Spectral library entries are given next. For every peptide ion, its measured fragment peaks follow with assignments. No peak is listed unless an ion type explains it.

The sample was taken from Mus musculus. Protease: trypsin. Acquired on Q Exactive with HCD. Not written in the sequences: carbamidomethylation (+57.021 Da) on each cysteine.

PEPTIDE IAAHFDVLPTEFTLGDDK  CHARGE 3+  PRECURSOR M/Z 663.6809
147.113   31 <y1>; 157.134   14 <a2>; 262.141   34 <y2>; 434.187   41 <y4>
547.273   27 <y5>; 561.770   26 <y10²⁺>; 648.322   35 <y6>; 655.324   27 <b6>
658.001   18 <precursor-NH3³⁺>; 726.396   30 <a7>; 754.392   100 <b7>; 795.389   35 <y7>
867.469   48 <b8>; 924.435   25 <y8>; 1025.474   28 <y9>; 1104.518   19 <y10-H2O>
1122.534   43 <y10>
Confidence: 0.99